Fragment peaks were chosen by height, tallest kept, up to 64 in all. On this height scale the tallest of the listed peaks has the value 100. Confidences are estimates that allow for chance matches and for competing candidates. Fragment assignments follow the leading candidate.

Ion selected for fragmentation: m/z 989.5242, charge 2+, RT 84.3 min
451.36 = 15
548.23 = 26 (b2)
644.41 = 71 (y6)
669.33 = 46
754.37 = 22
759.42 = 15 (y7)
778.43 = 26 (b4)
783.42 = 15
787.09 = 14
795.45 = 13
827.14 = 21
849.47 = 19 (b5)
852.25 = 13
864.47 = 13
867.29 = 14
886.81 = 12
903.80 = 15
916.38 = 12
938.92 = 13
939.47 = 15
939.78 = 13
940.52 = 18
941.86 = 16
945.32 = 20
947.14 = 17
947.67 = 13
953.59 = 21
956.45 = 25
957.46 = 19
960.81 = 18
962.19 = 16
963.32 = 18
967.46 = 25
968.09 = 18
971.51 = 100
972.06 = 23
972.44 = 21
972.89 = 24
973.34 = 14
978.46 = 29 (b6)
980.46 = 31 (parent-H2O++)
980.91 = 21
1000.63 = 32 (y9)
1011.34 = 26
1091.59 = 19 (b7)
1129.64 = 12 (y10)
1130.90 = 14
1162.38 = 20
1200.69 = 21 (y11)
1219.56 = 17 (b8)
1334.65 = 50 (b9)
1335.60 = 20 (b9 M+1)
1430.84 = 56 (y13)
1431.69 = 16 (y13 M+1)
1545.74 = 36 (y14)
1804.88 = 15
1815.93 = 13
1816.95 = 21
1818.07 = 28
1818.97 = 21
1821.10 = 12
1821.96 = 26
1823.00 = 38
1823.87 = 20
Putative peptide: (+304.21)-QDTEAELQDATLALR
Confidence in the match: 0.99
Chemical formula: C77[13C]7H141N21[15N]2O31
Precursor mass error: -0.0 ppm
Intensity explained: 34%
Backbone bonds with an ion: 8 of 14

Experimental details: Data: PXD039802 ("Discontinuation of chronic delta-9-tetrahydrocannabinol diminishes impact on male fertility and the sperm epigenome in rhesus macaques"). Source organism: Macaca mulatta. Seminal fluid proteins digested on S-Trap micro with trypsin, labelled with TMTpro 18-plex in two plexes with pooled references; 2D reversed-phase fractionation (20 fractions), 140-min LC, Orbitrap Fusion SPS-MS3. Recorded for this sample: run type: fraction series; material: seminal fluid; mixed conditions: pre-THC, moderate THC, heavy THC and post-discontinuation samples plus pooled reference. Digestion: trypsin. Mass spectrometer used: Orbitrap Fusion. Expect fragment mass errors of up to 0.5 m/z.